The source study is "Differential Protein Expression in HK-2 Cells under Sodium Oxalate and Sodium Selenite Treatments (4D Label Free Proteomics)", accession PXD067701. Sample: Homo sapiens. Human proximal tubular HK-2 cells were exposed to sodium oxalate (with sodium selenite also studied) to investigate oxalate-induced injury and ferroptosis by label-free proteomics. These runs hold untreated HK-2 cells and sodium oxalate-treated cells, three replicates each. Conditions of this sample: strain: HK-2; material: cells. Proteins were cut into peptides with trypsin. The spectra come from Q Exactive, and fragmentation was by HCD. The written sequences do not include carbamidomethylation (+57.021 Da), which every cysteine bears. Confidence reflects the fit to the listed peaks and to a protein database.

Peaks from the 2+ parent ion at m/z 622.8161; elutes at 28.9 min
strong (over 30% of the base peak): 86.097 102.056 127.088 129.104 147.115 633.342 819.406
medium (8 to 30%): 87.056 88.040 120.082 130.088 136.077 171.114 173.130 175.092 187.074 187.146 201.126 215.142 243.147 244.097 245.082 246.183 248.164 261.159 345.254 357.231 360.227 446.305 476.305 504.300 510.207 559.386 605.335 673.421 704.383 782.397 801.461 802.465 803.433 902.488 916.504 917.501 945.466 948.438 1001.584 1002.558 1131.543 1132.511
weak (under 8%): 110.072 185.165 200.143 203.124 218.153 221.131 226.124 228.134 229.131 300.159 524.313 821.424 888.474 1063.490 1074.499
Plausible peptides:
- LGEYEEYITK | very strong, 99%
Calculated monoisotopic mass: 1243.5972 Da
Mass error: +16.4 ppm
Bonds covered: 7 of 9
Source protein: Ornithine aminotransferase, mitochondrial (OAT, P04181)
Taxon: Homo sapiens
Order not shown by the fragments: Y7-I8
Interpreted peaks:
86.10	imm L/I
102.06	imm E
129.10	y1-H2O
130.09	y1-NH3
136.08	imm Y
147.12	y1
171.11	b2
248.16	y2
300.16	b3
524.31	y4
782.40	y6
945.47	y7
1074.50	y8
1131.54	y9